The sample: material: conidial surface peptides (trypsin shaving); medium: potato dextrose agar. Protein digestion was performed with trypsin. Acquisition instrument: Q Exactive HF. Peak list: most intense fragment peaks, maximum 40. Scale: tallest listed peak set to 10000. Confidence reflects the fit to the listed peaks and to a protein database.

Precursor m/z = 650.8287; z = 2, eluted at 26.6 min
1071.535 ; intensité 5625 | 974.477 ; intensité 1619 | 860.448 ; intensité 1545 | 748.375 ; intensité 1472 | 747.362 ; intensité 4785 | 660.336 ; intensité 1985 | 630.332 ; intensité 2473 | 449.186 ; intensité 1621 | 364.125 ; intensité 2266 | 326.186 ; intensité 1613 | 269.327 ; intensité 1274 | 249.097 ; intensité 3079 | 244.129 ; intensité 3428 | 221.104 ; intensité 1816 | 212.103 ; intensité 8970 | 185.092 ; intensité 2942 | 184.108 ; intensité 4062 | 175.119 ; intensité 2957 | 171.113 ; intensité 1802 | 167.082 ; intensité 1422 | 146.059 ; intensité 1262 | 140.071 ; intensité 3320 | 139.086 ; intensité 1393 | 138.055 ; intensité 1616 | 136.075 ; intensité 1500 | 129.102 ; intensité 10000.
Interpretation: QTPNISESTPAR, probability 99%
Mods: none
Chemical formula: C53H89N17O21
Calculated monoisotopic mass: 1299.6419 Da
Precursor mass error: +0.7 ppm
Intensity explained: 38%
Bonds covered: 6 of 11
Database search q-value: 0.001
Observed mass: 1299.643 Da
Interpreted peaks: 212.103 b2-18 | 1071.535 y10 | 747.362 y7 | 175.119 y1 | 660.336 y6 | 974.477 y9 | 326.186 y3-17 | 860.448 y8